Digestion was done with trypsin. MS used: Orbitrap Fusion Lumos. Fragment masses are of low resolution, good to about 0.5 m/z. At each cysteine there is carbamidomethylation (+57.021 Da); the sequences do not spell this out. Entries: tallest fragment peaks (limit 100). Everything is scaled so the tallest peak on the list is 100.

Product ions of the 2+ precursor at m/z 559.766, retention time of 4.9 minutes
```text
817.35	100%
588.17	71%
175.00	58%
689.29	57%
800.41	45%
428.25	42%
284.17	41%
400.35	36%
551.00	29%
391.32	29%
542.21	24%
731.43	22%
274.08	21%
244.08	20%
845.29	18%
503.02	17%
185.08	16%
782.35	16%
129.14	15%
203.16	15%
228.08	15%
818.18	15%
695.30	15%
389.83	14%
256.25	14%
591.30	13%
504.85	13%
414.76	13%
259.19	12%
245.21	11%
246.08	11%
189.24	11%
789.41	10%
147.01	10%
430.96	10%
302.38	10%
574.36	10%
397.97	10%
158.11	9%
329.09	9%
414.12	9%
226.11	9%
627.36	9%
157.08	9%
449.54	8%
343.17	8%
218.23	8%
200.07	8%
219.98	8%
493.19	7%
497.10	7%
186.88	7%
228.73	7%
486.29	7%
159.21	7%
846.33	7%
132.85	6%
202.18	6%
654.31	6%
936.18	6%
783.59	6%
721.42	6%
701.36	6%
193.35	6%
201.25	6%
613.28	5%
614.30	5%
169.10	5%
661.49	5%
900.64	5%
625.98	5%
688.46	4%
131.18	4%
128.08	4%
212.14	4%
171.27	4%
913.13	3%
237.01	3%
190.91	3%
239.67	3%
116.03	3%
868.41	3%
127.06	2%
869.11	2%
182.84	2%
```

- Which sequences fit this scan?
  DSVQTCGPVR
ID confidence: 0.99

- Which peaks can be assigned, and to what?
  y4 at 428.25, y5 at 588.17, y6 at 689.29, y7 at 817.35, b2 at 203.16, b8 at 845.29, y1-H2O at 157.08, y7-H2O(2+) at 400.35, b2-H2O at 185.08, b3-H2O at 284.17, a2 or y1 at 175.00, a3 or y2 at 274.08, parent-H2O(2+) at 551.00, y7+i at 818.18, b8+i at 846.33